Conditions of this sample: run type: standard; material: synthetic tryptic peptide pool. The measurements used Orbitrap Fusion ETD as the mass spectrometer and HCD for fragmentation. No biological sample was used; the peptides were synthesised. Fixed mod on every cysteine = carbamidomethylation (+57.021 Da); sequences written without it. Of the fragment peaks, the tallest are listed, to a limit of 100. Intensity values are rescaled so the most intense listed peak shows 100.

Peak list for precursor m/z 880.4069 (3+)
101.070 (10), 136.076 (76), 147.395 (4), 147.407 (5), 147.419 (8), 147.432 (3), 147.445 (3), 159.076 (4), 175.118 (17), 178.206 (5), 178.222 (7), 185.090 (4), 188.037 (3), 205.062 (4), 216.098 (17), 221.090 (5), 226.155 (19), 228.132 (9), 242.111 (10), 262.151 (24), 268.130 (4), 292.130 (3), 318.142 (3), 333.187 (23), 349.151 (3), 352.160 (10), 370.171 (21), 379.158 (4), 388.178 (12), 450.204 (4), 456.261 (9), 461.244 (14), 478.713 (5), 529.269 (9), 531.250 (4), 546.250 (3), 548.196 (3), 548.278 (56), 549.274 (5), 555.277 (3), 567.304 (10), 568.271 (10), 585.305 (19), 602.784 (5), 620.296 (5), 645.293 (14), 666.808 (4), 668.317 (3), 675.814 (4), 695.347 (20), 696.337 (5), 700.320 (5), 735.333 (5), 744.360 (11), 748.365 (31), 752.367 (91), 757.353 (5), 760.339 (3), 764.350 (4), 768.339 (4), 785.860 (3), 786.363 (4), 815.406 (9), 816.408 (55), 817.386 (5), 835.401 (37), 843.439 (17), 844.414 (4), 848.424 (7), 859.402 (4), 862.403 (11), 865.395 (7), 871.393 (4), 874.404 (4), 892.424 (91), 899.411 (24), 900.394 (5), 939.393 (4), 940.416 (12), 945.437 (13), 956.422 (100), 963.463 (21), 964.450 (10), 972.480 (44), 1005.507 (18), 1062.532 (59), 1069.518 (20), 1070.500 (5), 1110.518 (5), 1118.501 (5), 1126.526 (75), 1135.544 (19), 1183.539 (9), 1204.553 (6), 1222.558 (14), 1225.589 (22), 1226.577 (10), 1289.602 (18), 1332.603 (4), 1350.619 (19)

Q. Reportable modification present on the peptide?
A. Yes, report oxidation on M18.

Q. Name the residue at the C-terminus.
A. It is arginine (R).

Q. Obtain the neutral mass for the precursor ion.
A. A neutral mass of 2638.199 Da follows from (m/z − 1.00728) × 3.

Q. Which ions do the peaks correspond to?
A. 175.118 is y1, 262.151 is y2, 333.187 is y3, 461.244 is y4, 548.278 is y5, 695.347 is y6, 752.367 is y7, 899.411 is y8, 450.204 is y8++, 956.422 is y9, 478.713 is y9++, 1069.518 is y10, 1126.526 is y11, 1289.602 is y12, 645.293 is y12++, 159.076 is b2, 388.178 is b5, 744.360 is b8, 843.439 is b9, 972.480 is b10, 1135.544 is b11, 568.271 is b11++, 1222.558 is b12, 1350.619 is b13, 675.814 is b13++, 757.353 is b14++, 785.860 is b15++, 531.250 is y5-NH3, 735.333 is y7-NH3, 835.401 is y8-CH4SO, 892.424 is y9-CH4SO, 939.393 is y9-NH3, 1005.507 is y10-CH4SO, 1062.532 is y11-CH4SO, 1225.589 is y12-CH4SO, 700.320 is y13-H2O++, 242.111 is b3-H2O, 370.171 is b5-H2O, 1118.501 is b11-NH3, 1204.553 is b12-H2O, 602.784 is b12-H2O++, 1332.603 is b13-H2O, 666.808 is b13-H2O++, 862.403 is b17-NH3++, 964.450 is b19-NH3++, 874.404 is p-H2O+++, 205.062 is internal GM(ox), 216.098 is internal SQ, 221.090 is internal YG, 226.155 is internal PK, 228.132 is internal GLG, 292.130 is internal QY, 318.142 is internal LGM(ox), 349.151 is internal QYG, 379.158 is internal YSQ, 456.261 is internal PKMV, 585.305 is internal PKMVE, 748.365 is internal PKMVEY, 101.070 is immonium Q, 136.076 is immonium Y, 549.274 is y5 13C, 786.363 is b15++ 13C, 1226.577 is y12-CH4SO 13C

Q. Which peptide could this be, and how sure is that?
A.
#1 GTTGAPKMVEYSQYGLGM(ox)GFSQASR - 0.90

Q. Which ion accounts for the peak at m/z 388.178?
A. m/z 388.178 is assigned as b5, that is, the first 5 residues (GTTGA), charge 1+.